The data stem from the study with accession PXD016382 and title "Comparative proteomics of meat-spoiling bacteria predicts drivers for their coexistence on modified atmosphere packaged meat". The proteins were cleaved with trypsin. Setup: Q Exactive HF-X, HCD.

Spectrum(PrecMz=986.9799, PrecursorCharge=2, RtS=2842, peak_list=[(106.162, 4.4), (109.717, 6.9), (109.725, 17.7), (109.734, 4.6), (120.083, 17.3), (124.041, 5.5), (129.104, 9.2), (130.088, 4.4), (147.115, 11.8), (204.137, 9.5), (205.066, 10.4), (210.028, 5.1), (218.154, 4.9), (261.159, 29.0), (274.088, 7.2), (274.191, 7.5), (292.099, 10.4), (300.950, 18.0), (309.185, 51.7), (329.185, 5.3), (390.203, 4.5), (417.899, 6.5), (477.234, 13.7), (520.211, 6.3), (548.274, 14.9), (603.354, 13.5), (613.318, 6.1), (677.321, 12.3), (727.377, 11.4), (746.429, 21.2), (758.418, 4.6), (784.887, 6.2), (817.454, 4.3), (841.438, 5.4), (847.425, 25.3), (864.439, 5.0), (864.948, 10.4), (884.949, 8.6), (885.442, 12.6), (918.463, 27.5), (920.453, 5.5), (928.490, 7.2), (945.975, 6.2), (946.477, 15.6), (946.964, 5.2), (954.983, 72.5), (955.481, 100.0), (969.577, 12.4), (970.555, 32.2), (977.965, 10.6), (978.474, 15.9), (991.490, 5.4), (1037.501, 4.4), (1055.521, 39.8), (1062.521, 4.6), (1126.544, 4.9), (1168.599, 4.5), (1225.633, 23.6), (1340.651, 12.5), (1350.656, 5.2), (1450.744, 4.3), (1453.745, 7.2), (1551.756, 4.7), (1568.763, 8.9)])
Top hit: GM[Oxidation]SLDLDGLHAGIEASEGGK 70%; or GM[Oxidation]SLDIDGLHAGIEASEGGK 25%
The I/L forms fit the peaks equally well.
Precursor neutral mass: 1971.945 Da
Fragment assignments (best match): 129.104 is y1-H2O+; 130.088 is y1-NH3+; 147.115 is y1+; 204.137 is y2+; 205.066 is b2+; 261.159 is y3+; 274.088 is b3-H2O+; 292.099 is b3+; 390.203 is y4+; 477.234 is y5+; 520.211 is b5+; 548.274 is y6+; 613.318 is y13++; 677.321 is y7+; 727.377 is y15++; 784.887 is y16++; 841.438 is y17++; 847.425 is y9+; 884.949 is y18++; 918.463 is y10+; 954.983 is precursor-CH4SO++; 955.481 is precursor-CH4SO++ 13C; 977.965 is precursor-H2O++; 978.474 is precursor-NH3++; 991.490 is b10-CH4SO+; 1037.501 is y11-H2O+; 1055.521 is y11+; 1126.544 is b11+; 1168.599 is y12+; 1225.633 is y13+; 1340.651 is y14+; 1453.745 is y15+; 1551.756 is y16-NH3+; 1568.763 is y16+